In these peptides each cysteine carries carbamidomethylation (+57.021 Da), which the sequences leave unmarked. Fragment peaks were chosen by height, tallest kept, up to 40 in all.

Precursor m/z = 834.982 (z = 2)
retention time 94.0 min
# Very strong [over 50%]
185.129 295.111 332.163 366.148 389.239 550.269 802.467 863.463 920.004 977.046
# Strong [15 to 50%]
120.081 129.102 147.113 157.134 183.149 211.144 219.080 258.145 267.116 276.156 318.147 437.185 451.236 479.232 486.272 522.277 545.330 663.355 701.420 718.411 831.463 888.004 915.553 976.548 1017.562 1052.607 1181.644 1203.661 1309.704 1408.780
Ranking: {"AAIPISVVEAPVDLFK": 0.80, "something else": 0.20}
Peak annotations: imm F (120.081), y1-H2O (129.102), y1 (147.113), y8-NH3^2 (451.236), y6 (718.411), y9 (1017.562), y11 (1203.661)

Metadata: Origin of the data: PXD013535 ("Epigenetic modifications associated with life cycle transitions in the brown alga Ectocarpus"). Sample species: Ectocarpus siliculosus. Sample details: strain: Ec32; material: histones from isolated nuclei; extract: acid-extracted histones, SDS-PAGE gel band, protease digest. The digest was prepared with trypsin. Which instrument and fragmentation? Q Exactive HF-X and HCD.